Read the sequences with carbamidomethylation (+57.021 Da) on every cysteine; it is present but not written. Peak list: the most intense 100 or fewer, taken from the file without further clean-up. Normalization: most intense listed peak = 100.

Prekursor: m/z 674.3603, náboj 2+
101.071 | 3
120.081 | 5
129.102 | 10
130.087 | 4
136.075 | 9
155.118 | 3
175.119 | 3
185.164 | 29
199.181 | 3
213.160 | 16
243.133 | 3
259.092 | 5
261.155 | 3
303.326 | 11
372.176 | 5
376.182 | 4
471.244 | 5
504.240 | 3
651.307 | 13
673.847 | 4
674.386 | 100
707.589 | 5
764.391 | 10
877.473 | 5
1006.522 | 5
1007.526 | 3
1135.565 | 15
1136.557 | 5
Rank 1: VIEEIIFQDNK
Estimated probability: 99%
Runners-up: none found
Modified residues: none
Molecular formula: C61H98N14O20
Mass error: -1.6 ppm
Explained intensity: 51%
Backbone bonds with an ion: 8 of 10
Protein match: TrkA-N (NAMH_1089, B9LA30)
Peak identities: imm Q 101.071; imm F 120.081; y1-18 129.102; y1-17 130.087; a2 185.164; b2 213.160; int. IE 243.133; int. EE 259.092; y2 261.155; int. IEE 372.176; y3 376.182; b4 471.244; y4 504.240; y5 651.307; y6 764.391; y7 877.473; y8 1006.522; y8 M+1 1007.526; y9 1135.565

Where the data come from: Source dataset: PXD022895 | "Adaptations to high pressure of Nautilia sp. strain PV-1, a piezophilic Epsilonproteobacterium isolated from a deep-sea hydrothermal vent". Derived from Nautilia sp. PV-1. Conditions of this sample: strain: PV-1; material: cells; genome: NZ_CP026530. Protease: trypsin. Measured on Q Exactive HF.